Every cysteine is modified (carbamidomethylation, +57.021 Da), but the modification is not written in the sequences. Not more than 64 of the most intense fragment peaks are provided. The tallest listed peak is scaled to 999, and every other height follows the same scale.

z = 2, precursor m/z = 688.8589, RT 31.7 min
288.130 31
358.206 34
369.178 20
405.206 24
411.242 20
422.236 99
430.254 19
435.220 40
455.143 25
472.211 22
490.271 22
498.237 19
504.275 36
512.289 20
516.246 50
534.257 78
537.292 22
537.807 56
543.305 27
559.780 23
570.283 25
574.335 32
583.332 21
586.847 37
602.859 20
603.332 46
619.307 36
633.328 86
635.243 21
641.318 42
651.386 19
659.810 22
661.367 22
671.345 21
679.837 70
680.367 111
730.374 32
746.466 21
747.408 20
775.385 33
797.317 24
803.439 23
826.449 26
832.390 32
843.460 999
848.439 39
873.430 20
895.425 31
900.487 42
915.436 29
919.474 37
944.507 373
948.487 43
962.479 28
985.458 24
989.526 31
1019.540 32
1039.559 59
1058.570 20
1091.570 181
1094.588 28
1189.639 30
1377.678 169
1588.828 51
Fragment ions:
m/z 504.275: y4
m/z 633.328: y5 +E
m/z 843.460: y7 +PI
m/z 422.236: y7 2+
m/z 944.507: y8 +T
m/z 1091.570: y9 +F
m/z 534.257: b5
m/z 873.430: b8 +PIE
m/z 358.206: y3-NH3
m/z 537.292: y9-H2O 2+
m/z 516.246: b5-H2O
Leading candidate: ADVFTPIEETVR [90%]
Molecular formula: C61H97N15O21
Calculated monoisotopic mass: 1375.6983 Da
Explained intensity: 52%
Bonds covered: 5 of 11
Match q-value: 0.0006
Observed mass: 1375.703 Da
Stretches of unproven order: A1-V3, P6-I7, E9-R12

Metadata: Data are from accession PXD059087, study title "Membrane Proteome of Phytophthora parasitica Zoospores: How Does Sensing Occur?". organism=Phytophthora nicotianae. Sample details: material: zoospore flagella membrane fraction; time: zoospore stage; medium: V8 liquid medium, then 2% water agar for 7 days, zoospores released in water; extract: membrane-enriched (Mem-PER), SDS-PAGE gel band in-gel tryptic digest. Digestion was done with trypsin. Acquired on timsTOF Pro.